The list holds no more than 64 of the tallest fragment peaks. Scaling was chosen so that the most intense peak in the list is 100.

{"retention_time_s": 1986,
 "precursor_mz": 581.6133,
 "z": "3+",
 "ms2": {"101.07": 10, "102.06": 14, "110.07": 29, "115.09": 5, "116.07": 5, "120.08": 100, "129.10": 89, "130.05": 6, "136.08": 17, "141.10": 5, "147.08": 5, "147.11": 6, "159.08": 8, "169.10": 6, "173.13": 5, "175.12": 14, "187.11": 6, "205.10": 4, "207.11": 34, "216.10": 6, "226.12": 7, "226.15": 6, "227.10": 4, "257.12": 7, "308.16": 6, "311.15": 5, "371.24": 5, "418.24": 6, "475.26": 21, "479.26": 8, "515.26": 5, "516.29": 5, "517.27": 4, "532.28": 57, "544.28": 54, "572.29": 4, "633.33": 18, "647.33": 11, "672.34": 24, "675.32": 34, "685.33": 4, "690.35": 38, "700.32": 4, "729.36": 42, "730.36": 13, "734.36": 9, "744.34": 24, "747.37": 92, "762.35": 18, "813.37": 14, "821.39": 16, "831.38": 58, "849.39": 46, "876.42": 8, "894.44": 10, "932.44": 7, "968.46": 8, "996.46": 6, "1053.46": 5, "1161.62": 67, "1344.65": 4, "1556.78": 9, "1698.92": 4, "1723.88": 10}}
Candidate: RQTSAMSSFGGTGGGSVR
Match probability: 0.99
Molecular formula: C69H115N25O26S; Theoretical neutral mass: 1741.8166 Da; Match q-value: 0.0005; Protein: Keratin, type I cytoskeletal 19 (Krt19, P19001); Residues: 7-24; Observed mass: 1741.818 Da; Order not fixed by the main ion series: R1-A5, G15-V17
Peak annotations: 120.08 = imm(F); 159.08 = internal SA; 169.10 = internal SV-H2O; 175.12 = y1; 187.11 = internal SV; 205.10 = internal FG; 216.10 = internal GGT; 308.16 = y7-H2O²⁺; 418.24 = y4; 475.26 = y5; 515.26 = y6-NH3; 532.28 = y6; 544.28 = b5; 633.33 = y7; 647.33 = a6; 672.34 = y8-H2O; 675.32 = b6; 690.35 = y8; 729.36 = y9-H2O; 734.36 = a7; 744.34 = b7-H2O; 747.37 = y9; 762.35 = b7; 821.39 = a8; 831.38 = b8-H2O; 849.39 = b8; 894.44 = y10; 968.46 = a9; 996.46 = b9

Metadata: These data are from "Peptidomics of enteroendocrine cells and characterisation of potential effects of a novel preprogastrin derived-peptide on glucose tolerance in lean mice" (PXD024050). Sample origin: Mus musculus. Enzyme: none (no digestion step). Analysis was carried out on Q Exactive.